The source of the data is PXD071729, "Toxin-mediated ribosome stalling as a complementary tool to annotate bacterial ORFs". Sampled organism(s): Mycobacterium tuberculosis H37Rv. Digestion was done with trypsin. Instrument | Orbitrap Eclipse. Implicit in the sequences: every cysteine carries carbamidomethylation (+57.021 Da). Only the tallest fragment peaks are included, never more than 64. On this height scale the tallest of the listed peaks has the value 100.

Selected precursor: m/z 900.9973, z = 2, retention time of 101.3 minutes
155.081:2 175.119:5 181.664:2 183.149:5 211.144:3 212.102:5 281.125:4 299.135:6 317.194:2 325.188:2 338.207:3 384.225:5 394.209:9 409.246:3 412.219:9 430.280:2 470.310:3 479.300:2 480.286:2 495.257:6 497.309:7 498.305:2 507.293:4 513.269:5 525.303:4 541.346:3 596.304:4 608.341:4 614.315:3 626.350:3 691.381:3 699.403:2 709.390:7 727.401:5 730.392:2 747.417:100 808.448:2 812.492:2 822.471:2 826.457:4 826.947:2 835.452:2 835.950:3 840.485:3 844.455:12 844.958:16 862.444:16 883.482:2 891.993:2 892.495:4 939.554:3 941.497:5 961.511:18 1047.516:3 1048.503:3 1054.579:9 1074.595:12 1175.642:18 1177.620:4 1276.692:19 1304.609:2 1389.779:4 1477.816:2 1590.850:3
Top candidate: LPGGSLTTLVDPGYLAAR (secure)
Molecular formula: C81H133N21O25
Calculated mass: 1799.9781 Da
Precursor error: +1.1 ppm
Organism: Mycobacterium tuberculosis
Fragment ions: 175.119 y(1) | 317.194 y(3) | 430.280 y(4) | 747.417 y(7) | 862.444 y(8) | 961.511 y(9) | 1074.595 y(10) | 1175.642 y(11) | 1276.692 y(12) | 1389.779 y(13) | 1590.850 y(16) | 844.455 y(17)++ | 211.144 b(2) | 325.188 b(4) | 412.219 b(5) | 525.303 b(6) | 626.350 b(7) | 727.401 b(8) | 840.485 b(9) | 939.554 b(10) | 1054.579 b(11) | 730.392 y(7)-NH3 | 835.452 y(17)-H2O++ | 835.950 y(17)-NH3++ | 394.209 b(5)-H2O | 507.293 b(6)-H2O | 608.341 b(7)-H2O | 709.390 b(8)-H2O | 822.471 b(9)-H2O | 183.149 a(2) | 384.225 a(5) | 497.309 a(6) | 699.403 a(8) | 812.492 a(9) | 891.993 precursor-H2O++ | 155.081 PG internal | 212.102 PGG internal | 299.135 PGGS internal | 513.269 PGGSLT internal | 844.958 y(17)++ M+1 | 892.495 precursor-H2O++ M+1